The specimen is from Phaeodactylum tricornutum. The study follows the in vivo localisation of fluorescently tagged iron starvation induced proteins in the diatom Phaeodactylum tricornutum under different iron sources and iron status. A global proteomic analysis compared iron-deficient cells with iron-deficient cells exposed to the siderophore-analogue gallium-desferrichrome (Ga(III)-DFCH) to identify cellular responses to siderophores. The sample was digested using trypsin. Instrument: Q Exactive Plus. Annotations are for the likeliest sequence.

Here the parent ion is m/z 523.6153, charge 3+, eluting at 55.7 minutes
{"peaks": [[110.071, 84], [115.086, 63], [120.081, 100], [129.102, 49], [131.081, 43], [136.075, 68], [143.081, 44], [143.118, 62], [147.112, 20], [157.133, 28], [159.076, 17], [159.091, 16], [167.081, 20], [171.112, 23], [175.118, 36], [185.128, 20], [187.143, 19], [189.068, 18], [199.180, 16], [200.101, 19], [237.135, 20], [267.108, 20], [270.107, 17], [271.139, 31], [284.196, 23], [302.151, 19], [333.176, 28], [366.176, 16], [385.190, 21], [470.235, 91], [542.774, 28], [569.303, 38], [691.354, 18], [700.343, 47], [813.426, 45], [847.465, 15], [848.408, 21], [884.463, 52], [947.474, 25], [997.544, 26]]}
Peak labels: imm H (110.071), a2+ (115.086), y1-H2O+ (129.102), b2+ (143.081), internal-GI-CO (143.118), y1+ (147.112), internal-LA-CO (157.133), internal-GI (171.112), internal-LA (185.128), internal-MG (189.068), internal-AQ (200.101), internal-VH (237.135), b3+ (271.139), internal-GIL (284.196), internal-MGI (302.151), y2+ (333.176), y3+ (470.235), y4+ (569.303), y5+ (700.343), y6+ (813.426), y7+ (884.463), y8+ (997.544)
Matches:
- AAQMGILALMVHE(+57.02)K	0.80
- AAQMGILALMVH(+57.02)EK	0.10
Same sequence; the site is what is uncertain.